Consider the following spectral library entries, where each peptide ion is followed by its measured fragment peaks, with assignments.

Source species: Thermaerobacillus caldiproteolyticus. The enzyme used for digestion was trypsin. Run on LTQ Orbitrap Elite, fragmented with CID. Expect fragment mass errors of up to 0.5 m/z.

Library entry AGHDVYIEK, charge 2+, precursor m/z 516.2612
"175.04","13"
"185.07","13"
"186.17","11"
"225.11","17"
"228.20","11"
"240.29","35"
"246.18","46"
"248.07","34" (b3-H2O)
"253.17","23"
"258.11","44" (y2-H2O)
"266.06","69" (b3)
"267.21","12"
"270.15","129"
"271.12","24"
"274.08","11"
"276.22","35" (y2)
"286.17","12"
"324.41","11"
"341.30","45"
"359.42","24"
"363.32","13"
"369.27","46"
"381.18","59" (b4)
"382.13","15" (b4 isotope)
"384.74","13"
"389.22","35" (y3)
"430.53","11"
"431.32","18"
"432.47","17"
"443.14","17"
"452.37","1000" (y7 2+)
"459.41","16"
"463.30","16"
"480.73","269" (y8 2+)
"482.25","14"
"485.96","21"
"489.68","13"
"497.36","13"
"498.09","21"
"498.71","115"
"499.39","96"
"504.64","37"
"506.59","61"
"507.47","295" (p-H2O 2+)
"552.34","90" (y4)
"553.28","12" (y4 isotope)
"579.47","26"
"580.56","15"
"588.46","14"
"613.56","13"
"622.32","28"
"628.56","14"
"631.51","14"
"635.37","10"
"643.24","68" (b6)
"644.38","22" (b6 isotope)
"646.37","28"
"651.43","122" (y5)
"652.40","51" (y5 isotope)
"661.33","10"
"691.81","11"
"728.40","20"
"732.37","55"
"733.37","27"
"740.40","10"
"741.39","11"
"756.40","90" (b7)
"757.37","66"
"758.47","18"
"766.48","282" (y6)
"767.43","82" (y6 isotope)
"775.40","16"
"776.49","11"
"857.38","16"
"861.43","38"
"862.53","17"
"867.60","16"
"885.46","120" (b8)
"886.48","75"
"903.42","22" (y7)
ID confidence: near certain, 99%

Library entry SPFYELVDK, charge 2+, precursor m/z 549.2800
"185.00","52" (b2)
"217.04","17"
"221.05","47"
"235.26","16"
"245.22","21"
"249.11","147"
"250.03","36"
"262.22","42" (y2)
"272.03","16"
"277.09","52"
"278.27","22"
"283.09","76"
"284.07","21"
"311.05","44"
"314.05","38" (b3-H2O)
"320.21","17"
"332.11","68" (b3)
"333.06","20"
"361.13","46" (y3)
"402.16","15"
"418.19","34"
"427.81","19"
"437.13","37"
"440.25","27"
"441.33","19"
"456.49","21"
"457.18","214" (y7 2+ or y4-NH3)
"457.85","63"
"461.03","15"
"464.04","59"
"467.17","35"
"468.30","25"
"474.28","89" (y4)
"475.25","54"
"477.12","19"
"478.21","19"
"490.25","20"
"491.51","16"
"493.23","24"
"494.37","16"
"495.15","61" (b4)
"496.50","22"
"504.16","20"
"505.88","414" (y8 2+)
"512.03","22"
"514.36","23"
"516.46","23"
"520.35","27"
"521.24","71"
"522.81","17"
"525.72","46"
"527.16","24"
"530.22","47"
"531.13","119"
"532.24","38"
"533.23","18"
"537.40","27"
"539.13","22"
"540.17","231" (p-H2O 2+)
"565.40","24"
"582.35","22"
"585.33","50" (y5-H2O)
"588.34","23"
"601.47","35"
"603.34","271" (y5)
"604.38","84" (y5 isotope)
"619.74","31"
"621.49","16"
"624.26","41" (b5)
"632.97","31"
"638.41","249"
"639.01","1000"
"650.00","18"
"655.42","52"
"681.59","25"
"693.36","202"
"700.34","40"
"713.58","19"
"715.59","36"
"716.59","96"
"737.40","29" (b6)
"738.29","24"
"766.40","318" (y6)
"767.42","128" (y6 isotope)
"776.43","40"
"777.56","21"
"813.39","28"
"818.36","19"
"824.52","24"
"835.50","34"
"836.39","35" (b7)
"837.42","28"
"847.50","82"
"848.59","58"
"851.43","25"
"913.50","323" (y7)
"914.52","113" (y7 isotope)
"927.48","17"
"951.49","39" (b8)
"952.50","17" (b8 isotope)
ID confidence: near certain, 99%

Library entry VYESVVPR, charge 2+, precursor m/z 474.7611
"135.99","49" (Imm-Y)
"157.05","17"
"175.20","41" (y1)
"185.18","34"
"187.20","18"
"215.17","15"
"228.95","18"
"235.07","445" (a2)
"236.24","58"
"254.12","22" (y2-H2O)
"255.14","33" (y2-NH3)
"263.07","385" (b2)
"264.00","29"
"268.29","16"
"272.10","335" (y2)
"273.05","32"
"286.07","20"
"288.14","29"
"293.04","43"
"298.09","24"
"314.22","16"
"343.09","20"
"344.09","31"
"345.10","25"
"353.10","61"
"367.07","32"
"369.30","26"
"371.20","592" (y3)
"372.12","89" (y3 isotope)
"381.31","24"
"382.50","25"
"385.27","15"
"392.14","196" (b3)
"393.25","32" (b3 isotope)
"397.33","31"
"403.28","18"
"409.49","37"
"412.23","36"
"413.27","15"
"414.22","25"
"419.22","30"
"420.02","53"
"421.87","21"
"424.49","16"
"425.28","61"
"428.26","34"
"429.18","32"
"430.21","91"
"431.18","124"
"438.20","301"
"439.21","118"
"440.16","23"
"442.18","20"
"443.16","20"
"444.25","33"
"445.27","57"
"446.18","94"
"447.26","40"
"452.34","52"
"453.20","76" (y4-NH3)
"456.21","809"
"457.20","266"
"458.18","40"
"460.24","25"
"461.11","19"
"462.41","22"
"465.24","233"
"466.00","478" (p-H2O 2+)
"467.21","17"
"470.37","27" (y4)
"506.38","30"
"550.32","31"
"557.36","489" (y5)
"558.30","96" (y5 isotope)
"560.21","171" (b5-H2O)
"561.23","37" (b5-H2O isotope)
"578.22","273" (b5)
"579.24","97" (b5 isotope)
"634.29","34"
"655.45","24"
"659.32","39" (b6-H2O)
"660.30","19" (b6-H2O isotope)
"668.38","45" (y6-H2O)
"669.36","16"
"677.39","111" (b6)
"678.35","26" (b6 isotope)
"686.35","1000" (y6)
"687.36","268" (y6 isotope)
"688.43","26"
"719.35","16"
"720.29","15"
"723.51","16"
"747.38","20"
"763.44","104"
"764.40","59"
"765.40","22"
"774.41","19" (b7)
"834.25","25"
"849.47","49" (y7)
"850.42","26" (y7 isotope)
ID confidence: near certain, 99%